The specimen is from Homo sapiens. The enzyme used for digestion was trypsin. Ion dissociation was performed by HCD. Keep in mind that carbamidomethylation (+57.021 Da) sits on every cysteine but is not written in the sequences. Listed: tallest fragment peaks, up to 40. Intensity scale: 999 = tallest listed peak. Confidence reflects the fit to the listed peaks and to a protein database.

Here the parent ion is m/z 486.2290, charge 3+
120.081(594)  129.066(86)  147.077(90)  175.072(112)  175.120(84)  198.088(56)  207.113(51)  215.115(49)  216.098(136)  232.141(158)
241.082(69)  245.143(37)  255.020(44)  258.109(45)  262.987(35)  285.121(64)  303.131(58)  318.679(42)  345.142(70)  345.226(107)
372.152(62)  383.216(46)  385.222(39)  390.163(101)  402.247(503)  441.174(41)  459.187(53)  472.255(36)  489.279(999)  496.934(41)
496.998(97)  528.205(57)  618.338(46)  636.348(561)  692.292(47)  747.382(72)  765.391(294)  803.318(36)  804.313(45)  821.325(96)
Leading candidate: SSQSSSQQ(+0.98)FSGIGR
Reliability: 98%
Modifications: deamidation on Q8; Bond coverage: 10 of 13; Protein match: Probable ATP-dependent RNA helicase DDX17 (DDX17, Q92841)
Marked peaks: 120.081: Imm-F; 147.077: a2; 175.072: b2; 175.120: y1; 198.088: internal-SQ-H2O; 215.115: y2-NH3; 216.098: internal-SQ; 232.141: y2; 245.143: y5++; 258.109: internal-QQ(+0.98); 285.121: b3-H2O; 303.131: b3; 318.679: y6++; 345.142: internal-SQQ(+0.98); 345.226: y3; 372.152: b4-H2O; 385.222: y4-NH3; 390.163: b4; 402.247: y4; 459.187: b5-H2O; 472.255: y5-NH3; 489.279: y5; 618.338: y6-H2O; 636.348: y6; 692.292: b7; 747.382: y7-H2O; 765.391: y7; 803.318: b8-H2O; 821.325: b8